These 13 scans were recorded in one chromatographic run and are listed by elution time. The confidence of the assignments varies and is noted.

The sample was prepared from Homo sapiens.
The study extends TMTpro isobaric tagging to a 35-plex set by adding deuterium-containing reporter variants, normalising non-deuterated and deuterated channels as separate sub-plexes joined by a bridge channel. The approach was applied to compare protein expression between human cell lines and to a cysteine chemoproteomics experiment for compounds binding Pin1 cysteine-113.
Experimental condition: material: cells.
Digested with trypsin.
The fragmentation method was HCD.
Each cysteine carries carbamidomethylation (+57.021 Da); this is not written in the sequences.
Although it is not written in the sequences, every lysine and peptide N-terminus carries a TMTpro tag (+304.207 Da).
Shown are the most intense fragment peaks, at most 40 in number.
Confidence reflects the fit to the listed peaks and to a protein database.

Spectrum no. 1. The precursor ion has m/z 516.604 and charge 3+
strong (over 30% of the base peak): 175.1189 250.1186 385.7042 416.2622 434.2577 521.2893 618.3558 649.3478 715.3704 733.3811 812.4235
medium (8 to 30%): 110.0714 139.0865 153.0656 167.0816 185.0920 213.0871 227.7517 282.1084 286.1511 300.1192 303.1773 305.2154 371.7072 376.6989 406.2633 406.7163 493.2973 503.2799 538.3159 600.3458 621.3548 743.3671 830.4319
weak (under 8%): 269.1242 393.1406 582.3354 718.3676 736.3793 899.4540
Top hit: unassigned

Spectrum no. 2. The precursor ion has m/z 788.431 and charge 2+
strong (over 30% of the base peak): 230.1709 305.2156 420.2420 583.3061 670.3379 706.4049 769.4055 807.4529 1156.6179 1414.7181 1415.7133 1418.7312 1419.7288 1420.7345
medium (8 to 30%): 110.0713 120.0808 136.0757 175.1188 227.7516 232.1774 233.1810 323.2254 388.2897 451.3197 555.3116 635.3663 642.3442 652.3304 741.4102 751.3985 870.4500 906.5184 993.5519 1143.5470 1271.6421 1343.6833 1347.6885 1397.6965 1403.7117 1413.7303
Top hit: DYSVTAN[Ammonia-loss]SK
Estimated confidence: favoured
Assigned peaks: immonium Y at 136.0757; whole tag at 305.2156; b_1 at 420.2420; y_1 at 451.3197; a_2 at 555.3116; b_2 at 583.3061; y_3 at 635.3663; a_3 at 642.3442; b_3-18 at 652.3304; b_3 at 670.3379; y_4 at 706.4049; a_4 at 741.4102; b_4-18 at 751.3985; b_4 at 769.4055; y_5 at 807.4529; b_5 at 870.4500; y_6 at 906.5184; y_7 at 993.5519; y_8 at 1156.6179

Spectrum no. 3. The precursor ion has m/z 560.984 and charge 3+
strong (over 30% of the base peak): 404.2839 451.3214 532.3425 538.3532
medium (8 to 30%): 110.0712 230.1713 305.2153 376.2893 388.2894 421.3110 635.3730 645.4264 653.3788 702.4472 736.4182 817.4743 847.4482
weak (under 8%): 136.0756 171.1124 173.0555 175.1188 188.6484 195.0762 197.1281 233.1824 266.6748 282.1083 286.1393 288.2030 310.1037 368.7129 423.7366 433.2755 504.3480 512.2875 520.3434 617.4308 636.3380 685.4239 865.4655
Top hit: unassigned

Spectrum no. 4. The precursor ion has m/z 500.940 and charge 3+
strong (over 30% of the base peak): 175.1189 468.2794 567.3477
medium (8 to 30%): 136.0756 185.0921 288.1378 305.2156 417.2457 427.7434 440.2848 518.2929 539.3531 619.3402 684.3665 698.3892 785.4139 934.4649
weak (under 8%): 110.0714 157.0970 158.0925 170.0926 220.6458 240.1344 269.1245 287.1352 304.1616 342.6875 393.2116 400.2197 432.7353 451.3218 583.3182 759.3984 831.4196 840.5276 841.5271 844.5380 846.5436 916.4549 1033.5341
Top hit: YVMTT[Dehydrated]TTLER
Estimated confidence: uncertain
Lower-ranked matches: YVMT[Dehydrated]TTTLER, outside chance; YVMTTT[Dehydrated]TLER, outside chance
Positional isomers that this scan does not fully resolve.
Protein: Eukaryotic translation initiation factor 2 subunit 1 (EIF2S1, P05198)
Location: 235-244
Taxon: Homo sapiens
Assigned peaks for the first candidate: immonium Y at 136.0756; int(TT[Dehydrated]-28) at 157.0970; y_1-17 at 158.0925; y_1 at 175.1189; int(TT[Dehydrated]) at 185.0921; y_2-17 at 287.1352; y_2 at 304.1616; whole tag at 305.2156; y_6-18^2 at 342.6875; y_7-18^2 at 393.2116; y_3-17 at 400.2197; y_3 at 417.2457; a_1 at 440.2848; b_1 at 468.2794; y_4 at 518.2929; a_2 at 539.3531; b_2 at 567.3477; y_5 at 619.3402; y_6-18 at 684.3665; b_3 at 698.3892; y_7-18 at 785.4139; y_8-18 at 916.4549; y_8 at 934.4649; y_9 at 1033.5341

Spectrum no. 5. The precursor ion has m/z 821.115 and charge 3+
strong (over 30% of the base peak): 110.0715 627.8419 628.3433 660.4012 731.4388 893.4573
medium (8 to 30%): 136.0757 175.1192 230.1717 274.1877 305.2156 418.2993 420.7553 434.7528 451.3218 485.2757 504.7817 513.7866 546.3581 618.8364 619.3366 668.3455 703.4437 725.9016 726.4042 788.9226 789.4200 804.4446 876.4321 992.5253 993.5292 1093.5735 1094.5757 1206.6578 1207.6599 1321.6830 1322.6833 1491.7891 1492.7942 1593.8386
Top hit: LQNAHTGLDLTVPQHQEVR via the M+1 peak
Estimated confidence: secure
Molecular formula: C100[13C]7H175N31[15N]2O33
Cleavages seen: 15 of 18
Protein: HCLS1-binding protein 3 (HS1BP3, Q53T59)
Location: 13-31
Taxon: Homo sapiens
Assigned peaks: immonium H at 110.0715; y_1 at 175.1192; y_2 at 274.1877; whole tag at 305.2156; b_1 at 418.2993; b_5^2 at 434.7528; b_6^2 at 485.2757; b_7-18^2 at 504.7817; b_7^2 at 513.7866; b_2 at 546.3581; b_9-18^2 at 618.8364; b_9-18^2 isotope at 619.3366; b_9^2 at 627.8419; b_9^2 isotope at 628.3433; b_3 at 660.4012; y_5 at 668.3455; a_4 at 703.4437; b_11-18^2 at 725.9016; b_11-18^2 isotope at 726.4042; b_4 at 731.4388; y_7-17 at 876.4321; y_7 at 893.4573; y_8 at 992.5253; y_8 isotope at 993.5292; y_9 at 1093.5735; y_9 isotope at 1094.5757; y_10 at 1206.6578; y_10 isotope at 1207.6599; y_11 at 1321.6830; y_11 isotope at 1322.6833; y_13 at 1491.7891; y_13 isotope at 1492.7942

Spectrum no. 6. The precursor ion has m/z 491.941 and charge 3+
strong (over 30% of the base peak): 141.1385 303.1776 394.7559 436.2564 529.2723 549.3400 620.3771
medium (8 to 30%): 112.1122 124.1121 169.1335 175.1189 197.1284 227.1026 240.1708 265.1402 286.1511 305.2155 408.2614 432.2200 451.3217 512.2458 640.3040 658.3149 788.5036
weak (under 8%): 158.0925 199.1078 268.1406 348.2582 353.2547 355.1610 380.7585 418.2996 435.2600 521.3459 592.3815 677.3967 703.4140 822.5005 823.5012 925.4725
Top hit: MLAT[Dehydrated]LEPEQR
Estimated confidence: probable
Molecular formula: C58[13C]7H109N15[15N]2O19S
Cleavages seen: 9 of 9
Protein: Delta-1-pyrroline-5-carboxylate synthase (ALDH18A1, P54886)
Location: 376-385
Taxon: Homo sapiens
Assigned peaks: y_1-17 at 158.0925; int(T[Dehydrated]L-28) at 169.1335; y_1 at 175.1189; int(T[Dehydrated]L) at 197.1284; int(EP-28) at 199.1078; int(EP) at 227.1026; y_4^2 at 265.1402; y_2-17 at 286.1511; y_2 at 303.1776; whole tag at 305.2155; int(PEQ) at 355.1610; a_1 at 408.2614; y_3 at 432.2200; b_1 at 436.2564; y_4-17 at 512.2458; a_2 at 521.3459; y_4 at 529.2723; b_2 at 549.3400; a_3 at 592.3815; b_3 at 620.3771; y_5-18 at 640.3040; y_5 at 658.3149; b_4 at 703.4140; y_8 at 925.4725

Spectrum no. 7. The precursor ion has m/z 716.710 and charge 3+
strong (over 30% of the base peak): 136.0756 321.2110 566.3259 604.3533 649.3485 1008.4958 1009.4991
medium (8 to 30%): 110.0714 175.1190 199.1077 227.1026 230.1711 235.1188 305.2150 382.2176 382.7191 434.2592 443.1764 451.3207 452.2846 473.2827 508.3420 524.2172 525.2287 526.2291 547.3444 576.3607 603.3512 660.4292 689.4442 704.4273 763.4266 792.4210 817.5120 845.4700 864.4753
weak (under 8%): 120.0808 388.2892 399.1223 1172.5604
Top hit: FNPETDYLTGT[Dehydrated]DGK
Estimated confidence: uncertain
Lower-ranked matches: FNPETDYLTGTD[Dehydrated]GK, outside chance
Positional isomers that this scan does not fully resolve.
Protein: Aconitate hydratase, mitochondrial (ACO2, Q99798)
Location: 507-520
Taxon: Homo sapiens
Assigned peaks for the first candidate: immonium F at 120.0808; immonium Y at 136.0756; int(PE-28) at 199.1077; int(PE) at 227.1026; whole tag at 305.2150; y_5^2 at 382.2176; int(PETD) at 443.1764; y_1 at 451.3207; b_1 at 452.2846; y_2 at 508.3420; b_2 at 566.3259; y_5 at 763.4266; b_4 at 792.4210; y_6 at 864.4753; b_6 at 1008.4958; b_6 isotope at 1009.4991

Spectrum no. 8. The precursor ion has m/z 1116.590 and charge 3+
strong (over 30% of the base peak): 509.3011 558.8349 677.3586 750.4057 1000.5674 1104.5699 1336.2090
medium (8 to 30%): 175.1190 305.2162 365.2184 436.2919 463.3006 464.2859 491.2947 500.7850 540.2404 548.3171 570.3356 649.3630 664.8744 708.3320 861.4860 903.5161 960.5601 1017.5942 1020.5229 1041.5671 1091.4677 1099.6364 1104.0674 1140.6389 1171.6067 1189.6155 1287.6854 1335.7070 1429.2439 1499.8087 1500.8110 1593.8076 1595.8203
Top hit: WGEPPVAVPAPQ[Deamidated]QADGNPDVPPPRPLQGR
Estimated confidence: uncertain
Lower-ranked matches: WGEPPVAVPAPQQ[Deamidated]ADGNPDVPPPRPLQGR, uncertain
Positional isomers that this scan does not fully resolve.
Protein: Chromodomain-helicase-DNA-binding protein 3 (CHD3, Q12873)
Location: 517-545
Taxon: Homo sapiens
Assigned peaks for the first candidate: y_1 at 175.1190; whole tag at 305.2162; int(PPVA) at 365.2184; a_1 at 463.3006; int(PPVAV) at 464.2859; b_1 at 491.2947; y_9-17^2 at 500.7850; y_9^2 at 509.3011; b_2 at 548.3171; y_10^2 at 558.8349; y_5 at 570.3356; a_3 at 649.3630; y_12^2 at 664.8744; b_3 at 677.3586; y_14^2 at 750.4057; y_8-17 at 903.5161; y_9-17 at 1000.5674; y_9 at 1017.5942; y_19^2 at 1020.5229; b_7 at 1041.5671; y_10-17 at 1099.6364; y_21^2 at 1104.5699; b_8 at 1140.6389; y_23^2 at 1189.6155; y_25^2 at 1287.6854; y_26^2 at 1336.2090; y_28^2 at 1429.2439; y_14 at 1499.8087; y_14 isotope at 1500.8110

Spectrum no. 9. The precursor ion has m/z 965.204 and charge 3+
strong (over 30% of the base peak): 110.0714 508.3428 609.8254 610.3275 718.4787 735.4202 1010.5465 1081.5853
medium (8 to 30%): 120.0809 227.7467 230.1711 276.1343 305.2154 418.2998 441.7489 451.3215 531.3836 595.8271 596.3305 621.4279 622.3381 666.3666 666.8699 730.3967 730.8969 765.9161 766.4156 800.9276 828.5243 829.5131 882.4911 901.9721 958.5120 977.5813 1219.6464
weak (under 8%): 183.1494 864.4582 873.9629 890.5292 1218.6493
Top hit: STEIFQAHIQASQGIMQPLGK via the M+1 peak
Estimated confidence: secure
Molecular formula: C116[13C]14H212N30[15N]4O37S
Cleavages seen: 15 of 20
Protein: Polyphosphoinositide phosphatase (FIG4, Q92562)
Location: 872-892
Taxon: Homo sapiens
Assigned peaks: immonium H at 110.0714; immonium F at 120.0809; int(FQ) at 276.1343; whole tag at 305.2154; y_1 at 451.3215; y_2 at 508.3428; b_8^2 at 609.8254; b_8^2 isotope at 610.3275; y_3 at 621.4279; b_3 at 622.3381; b_9^2 at 666.3666; b_9^2 isotope at 666.8699; y_4 at 718.4787; b_10^2 at 730.3967; b_10^2 isotope at 730.8969; b_4 at 735.4202; b_11^2 at 765.9161; b_11^2 isotope at 766.4156; b_12-17^2 at 800.9276; y_5-17 at 829.5131; b_13-18^2 at 864.4582; b_5 at 882.4911; b_14^2 at 901.9721; b_15^2 at 958.5120; y_6 at 977.5813; b_6 at 1010.5465; b_7 at 1081.5853; b_8 at 1218.6493; b_8 isotope at 1219.6464

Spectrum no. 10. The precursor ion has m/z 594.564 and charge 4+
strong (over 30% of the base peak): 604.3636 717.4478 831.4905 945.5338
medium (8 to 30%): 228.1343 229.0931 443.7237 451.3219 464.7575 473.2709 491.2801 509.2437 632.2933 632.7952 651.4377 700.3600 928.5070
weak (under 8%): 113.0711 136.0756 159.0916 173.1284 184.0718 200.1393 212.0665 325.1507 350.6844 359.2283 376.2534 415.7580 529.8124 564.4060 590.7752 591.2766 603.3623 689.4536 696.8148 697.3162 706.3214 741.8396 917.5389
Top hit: EHEWMYTEALESLK via the M+1 peak
Estimated confidence: secure
Molecular formula: C95[13C]14H166N20[15N]4O32S
Cleavages seen: 7 of 13
Protein: SWI/SNF-related matrix-associated actin-dependent regulator of chromatin subfamily A containing DEAD/H box 1 (SMARCAD1, Q9H4L7)
Location: 277-290
Taxon: Homo sapiens
Assigned peaks: immonium Y at 136.0756; immonium W at 159.0916; b_3^2 at 350.6844; b_4^2 at 443.7237; y_1 at 451.3219; b_5^2 at 509.2437; y_2 at 564.4060; b_6^2 at 590.7752; b_6^2 isotope at 591.2766; b_7-18^2 at 632.2933; b_7-18^2 isotope at 632.7952; y_3 at 651.4377; b_8-18^2 at 696.8148; b_8-18^2 isotope at 697.3162; b_3 at 700.3600

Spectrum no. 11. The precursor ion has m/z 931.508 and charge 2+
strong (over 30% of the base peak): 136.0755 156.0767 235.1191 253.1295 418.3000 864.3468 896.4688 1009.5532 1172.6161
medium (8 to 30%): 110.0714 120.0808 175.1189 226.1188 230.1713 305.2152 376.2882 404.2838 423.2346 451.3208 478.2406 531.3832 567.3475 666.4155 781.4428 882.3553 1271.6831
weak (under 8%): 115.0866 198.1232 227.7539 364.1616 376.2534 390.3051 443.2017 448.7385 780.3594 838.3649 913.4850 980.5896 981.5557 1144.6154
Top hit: VYVDDIYVIPQPH
Estimated confidence: secure
Molecular formula: C82[13C]7H133N17[15N]2O24
Cleavages seen: 11 of 12
Protein: Outer kinetochore KNL1 complex subunit KNL1 (KNL1, Q8NG31)
Location: 1458-1470
Taxon: Homo sapiens
Assigned peaks: immonium H at 110.0714; immonium Y at 136.0755; y_1 at 156.0767; int(PQ-28) at 198.1232; int(PQ) at 226.1188; y_2-18 at 235.1191; y_2 at 253.1295; whole tag at 305.2152; y_3-17 at 364.1616; a_1 at 376.2882; b_1 at 404.2838; y_4 at 478.2406; b_2 at 567.3475; b_3 at 666.4155; b_4 at 781.4428; b_5 at 896.4688; a_6 at 981.5557; b_6 at 1009.5532; a_7 at 1144.6154; b_7 at 1172.6161; b_8 at 1271.6831

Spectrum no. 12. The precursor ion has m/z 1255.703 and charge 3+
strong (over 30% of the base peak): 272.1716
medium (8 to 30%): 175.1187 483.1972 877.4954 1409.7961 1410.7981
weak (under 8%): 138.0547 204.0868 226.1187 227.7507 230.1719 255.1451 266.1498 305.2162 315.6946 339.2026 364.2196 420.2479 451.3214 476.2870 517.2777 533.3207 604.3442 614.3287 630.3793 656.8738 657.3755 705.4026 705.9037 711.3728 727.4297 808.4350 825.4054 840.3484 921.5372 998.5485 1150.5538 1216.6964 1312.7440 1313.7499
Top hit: DLPPPPPPPQPPAPIQPQSVPPPIQPEAEK via the M+1 peak
Estimated confidence: favoured
Assigned peaks: int(PPA) at 266.1498; whole tag at 305.2162; int(PIQ) at 339.2026; y_1 at 451.3214; int(PPAPI) at 476.2870; int(PPPPQ) at 517.2777; b_2 at 533.3207; int(PPAPIQ) at 604.3442; int(PPPPPQ) at 614.3287; b_3 at 630.3793; y_9^2 at 656.8738; y_9^2 isotope at 657.3755; y_10^2 at 705.4026; y_10^2 isotope at 705.9037; b_4 at 727.4297; y_5 at 877.4954; b_6 at 921.5372; y_9 at 1312.7440; y_9 isotope at 1313.7499; y_10 at 1409.7961; y_10 isotope at 1410.7981

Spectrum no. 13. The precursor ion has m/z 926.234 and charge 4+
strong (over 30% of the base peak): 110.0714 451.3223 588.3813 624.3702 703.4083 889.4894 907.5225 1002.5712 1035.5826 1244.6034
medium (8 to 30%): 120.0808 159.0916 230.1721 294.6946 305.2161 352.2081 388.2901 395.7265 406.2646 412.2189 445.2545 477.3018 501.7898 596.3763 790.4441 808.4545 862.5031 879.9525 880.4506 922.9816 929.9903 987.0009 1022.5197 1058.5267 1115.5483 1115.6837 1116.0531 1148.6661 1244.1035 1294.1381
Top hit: TAFPSVQINTEEHVDAADQEVILWDHK via the M+1 peak
Estimated confidence: favoured
Lower-ranked matches: TAFPSVQINTEEHVDAADQ[Deamidated]EVILWDHK, outside chance
The 1 Da shift has two readings: isotope or deamidation.
Protein: Golgi-resident adenosine 3',5'-bisphosphate 3'-phosphatase (BPNT2, Q9NX62)
Location: 123-149
Taxon: Homo sapiens
Assigned peaks for the first candidate: immonium H at 110.0714; immonium F at 120.0808; immonium W at 159.0916; y_2^2 at 294.6946; whole tag at 305.2161; y_3^2 at 352.2081; b_1 at 406.2646; int(PSVQ) at 412.2189; y_1 at 451.3223; b_2 at 477.3018; y_5^2 at 501.7898; y_2 at 588.3813; a_3 at 596.3763; b_3 at 624.3702; y_3 at 703.4083; b_5-18 at 790.4441; b_5 at 808.4545; b_13^2 at 879.9525; b_13^2 isotope at 880.4506; y_4 at 889.4894; b_6 at 907.5225; b_15^2 at 987.0009; y_5 at 1002.5712; b_16^2 at 1022.5197; b_7 at 1035.5826; b_18^2 at 1115.5483; b_18^2 isotope at 1116.0531; b_8 at 1148.6661; b_20^2 at 1244.1035; b_20^2 isotope at 1244.6034